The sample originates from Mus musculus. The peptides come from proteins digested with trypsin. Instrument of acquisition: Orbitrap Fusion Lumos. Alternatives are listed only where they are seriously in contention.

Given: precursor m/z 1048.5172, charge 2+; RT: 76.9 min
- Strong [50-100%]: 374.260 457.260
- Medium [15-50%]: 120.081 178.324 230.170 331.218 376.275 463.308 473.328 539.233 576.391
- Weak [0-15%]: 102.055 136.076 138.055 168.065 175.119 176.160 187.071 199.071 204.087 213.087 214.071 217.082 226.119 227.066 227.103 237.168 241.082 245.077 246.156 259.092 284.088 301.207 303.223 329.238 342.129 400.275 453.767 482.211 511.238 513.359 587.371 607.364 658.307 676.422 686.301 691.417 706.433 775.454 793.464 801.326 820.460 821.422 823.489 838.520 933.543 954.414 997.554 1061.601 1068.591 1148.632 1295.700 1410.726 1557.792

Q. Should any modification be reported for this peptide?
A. Yes. What should be reported: a TMT 6/10/11-plex tag on the N-terminus, trioxidation on C2 and a TMT 6/10/11-plex tag on K15.

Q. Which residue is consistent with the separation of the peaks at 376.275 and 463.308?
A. Subtraction gives 87.033, which matches the residue mass of serine (S) (87.032).

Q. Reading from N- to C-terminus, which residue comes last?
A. K (lysine).

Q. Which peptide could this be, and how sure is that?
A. [TMT6plex]-TC[Trioxidation]GFDFSGALEDISK[TMT6plex] 90%

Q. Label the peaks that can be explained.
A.
376.275,y1
463.308,y2
576.391,y3
691.417,y4
820.460,y5
933.543,y6
1061.601,y8
1148.632,y9
1295.700,y10
1410.726,y11
1557.792,y12
331.218,b1
482.211,b2
539.233,b3
686.301,b4
801.326,b5
303.223,a1
511.238,a3
658.307,a4
102.055,imm. E
120.081,imm. F
230.170,intact tag

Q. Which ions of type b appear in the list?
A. b1, b2, b3, b4 and b5.

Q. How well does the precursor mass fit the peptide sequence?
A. Theory gives m/z 1048.5165; the error is then +0.6 ppm.

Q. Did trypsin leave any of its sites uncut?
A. Count: 0.

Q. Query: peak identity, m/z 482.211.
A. Peak m/z 482.211 -> b2: the first 2 residues (TC), charge 1+.